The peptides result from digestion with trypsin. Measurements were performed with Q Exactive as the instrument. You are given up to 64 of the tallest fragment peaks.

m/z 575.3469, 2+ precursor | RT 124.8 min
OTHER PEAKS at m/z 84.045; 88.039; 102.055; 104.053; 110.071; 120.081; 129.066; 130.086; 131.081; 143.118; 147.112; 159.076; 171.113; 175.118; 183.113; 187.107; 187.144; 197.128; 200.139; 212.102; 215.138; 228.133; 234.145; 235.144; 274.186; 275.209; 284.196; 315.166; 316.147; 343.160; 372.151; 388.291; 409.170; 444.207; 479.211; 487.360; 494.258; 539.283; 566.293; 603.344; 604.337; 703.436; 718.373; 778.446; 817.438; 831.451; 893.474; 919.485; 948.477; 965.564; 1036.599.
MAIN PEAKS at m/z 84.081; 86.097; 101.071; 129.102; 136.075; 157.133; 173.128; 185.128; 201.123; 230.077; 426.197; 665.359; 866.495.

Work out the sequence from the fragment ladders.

The precursor appears at m/z 575.3469 with charge 2+; its neutral mass is 1148.679 Da.

y ladder, read from the C-terminal end, beginning with water plus a proton (19.018):
y1 147.112: +128.094 = K
y2 275.209: +128.097 = K
y3 388.291: +113.082 = L/I
y4 487.360: +99.069 = V
y6 703.436: +216.076 = a gap that fits D + T, or E + S (order open)
y7 866.495: +163.059 = Y
y8 965.564: +99.069 = V
y9 1036.599: +71.035 = A
Subtracting the last y ion from MH+: 113.09 = L/I

Here is the b series, read from the N-terminus and starting from a proton (1.007):
b2 185.128: +184.121 = a gap that fits A + L/I (order open)
b3 284.196: +99.068 = V

Combined: LAVY<216.076>VLKK. These steps give only the mass of each gap. Each L may be isoleucine.

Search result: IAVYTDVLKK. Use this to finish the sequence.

TD weighs 216.075, for the gap of 216.076.
The whole peptide comes to 1148.681 Da, against 1148.679 measured.

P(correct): 99%
Interpreted peaks: [(147.112, "y1"), (275.209, "y2"), (388.291, "y3"), (487.360, "y4"), (703.436, "y6"), (866.495, "y7"), (965.564, "y8"), (1036.599, "y9"), (185.128, "b2"), (284.196, "b3"), (129.102, "y1-18"), (130.086, "y1-17"), (157.133, "a2"), (316.147, "int TDV"), (479.211, "int VYTD"), (84.081, "imm K-17"), (86.097, "imm L/I"), (88.039, "imm D"), (136.075, "imm Y")]